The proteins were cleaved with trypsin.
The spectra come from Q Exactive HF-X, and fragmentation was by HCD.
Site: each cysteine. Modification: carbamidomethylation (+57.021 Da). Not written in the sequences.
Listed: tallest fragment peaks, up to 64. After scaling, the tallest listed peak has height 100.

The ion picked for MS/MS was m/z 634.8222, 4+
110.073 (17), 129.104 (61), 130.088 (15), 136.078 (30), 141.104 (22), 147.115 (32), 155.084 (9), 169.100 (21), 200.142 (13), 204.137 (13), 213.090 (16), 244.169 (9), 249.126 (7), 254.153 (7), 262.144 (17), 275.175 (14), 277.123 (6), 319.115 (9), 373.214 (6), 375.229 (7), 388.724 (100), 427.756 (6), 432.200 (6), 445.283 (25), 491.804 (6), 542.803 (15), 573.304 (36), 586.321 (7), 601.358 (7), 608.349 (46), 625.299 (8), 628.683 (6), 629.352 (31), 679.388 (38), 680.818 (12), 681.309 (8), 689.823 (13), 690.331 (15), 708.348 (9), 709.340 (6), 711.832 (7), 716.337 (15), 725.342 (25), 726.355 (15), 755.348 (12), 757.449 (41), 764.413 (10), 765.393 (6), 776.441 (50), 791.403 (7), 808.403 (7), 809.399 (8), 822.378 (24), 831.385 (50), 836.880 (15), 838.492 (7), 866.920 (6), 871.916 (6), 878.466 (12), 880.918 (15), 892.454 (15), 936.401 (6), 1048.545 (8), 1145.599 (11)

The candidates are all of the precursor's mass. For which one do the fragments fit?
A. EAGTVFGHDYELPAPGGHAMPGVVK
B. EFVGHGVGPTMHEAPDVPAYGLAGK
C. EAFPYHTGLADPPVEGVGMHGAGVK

It's B: EFVGHGVGPTMHEAPDVPAYGLAGK.

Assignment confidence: 0.99
Fragment ions: 147.12 y1; 204.14 y2; 275.18 y3; 445.28 y5; 608.35 y6; 679.39 y7; 776.44 y8; 388.72 y8(2+); 277.12 b2; 625.30 b12(2+); 689.82 b13(2+); 725.34 b14(2+); 831.39 b16(2+); 880.92 b17(2+); 129.10 y1-H2O; 130.09 y1-NH3; 680.82 b13-H2O(2+); 716.34 b14-H2O(2+); 822.38 b16-H2O(2+); 871.92 b17-H2O(2+); 249.13 a2; 141.10 int(AP-CO); 155.08 int(GP); 169.10 int(AP); 213.09 int(PD); 254.15 int(VGP); 110.07 imm. H; 136.08 imm. Y; 690.33 b13(2+) M+1